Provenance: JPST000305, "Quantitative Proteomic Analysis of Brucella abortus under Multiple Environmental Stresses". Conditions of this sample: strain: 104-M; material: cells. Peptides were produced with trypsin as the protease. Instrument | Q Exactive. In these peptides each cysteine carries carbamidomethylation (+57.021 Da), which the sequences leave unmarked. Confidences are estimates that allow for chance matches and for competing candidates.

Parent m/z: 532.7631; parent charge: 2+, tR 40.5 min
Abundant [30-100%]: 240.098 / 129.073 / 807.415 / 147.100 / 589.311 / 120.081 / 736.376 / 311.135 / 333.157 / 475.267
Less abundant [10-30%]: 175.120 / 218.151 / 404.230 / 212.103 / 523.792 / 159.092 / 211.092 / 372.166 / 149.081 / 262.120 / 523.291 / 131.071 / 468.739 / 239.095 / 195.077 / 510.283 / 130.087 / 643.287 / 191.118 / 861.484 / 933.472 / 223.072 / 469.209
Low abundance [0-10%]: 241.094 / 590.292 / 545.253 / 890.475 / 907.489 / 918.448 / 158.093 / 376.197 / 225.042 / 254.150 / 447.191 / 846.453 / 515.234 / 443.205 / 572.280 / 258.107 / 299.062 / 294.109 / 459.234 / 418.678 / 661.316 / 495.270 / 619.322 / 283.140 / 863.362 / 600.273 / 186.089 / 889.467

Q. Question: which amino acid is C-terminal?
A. It is lysine (K).

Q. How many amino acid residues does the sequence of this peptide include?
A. Its length is 9 residues.

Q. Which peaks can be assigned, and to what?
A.
* 218.151 = y2
* 404.230 = y3
* 475.267 = y4
* 589.311 = y5
* 736.376 = y6
* 807.415 = y7
* 258.107 = b2
* 130.087 = y1-NH3
* 572.280 = y5-NH3
* 918.448 = y8-NH3
* 240.098 = b2-H2O
* 311.135 = b3-H2O
* 643.287 = b6-H2O
* 158.093 = int. NA-CO
* 186.089 = int. NA
* 262.120 = int. FN
* 333.157 = int. AFN
* 372.166 = int. NAW
* 443.205 = int. NAWA
* 120.081 = immonium F
* 159.092 = immonium W

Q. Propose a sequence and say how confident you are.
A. EQAFNAWAK [0.99]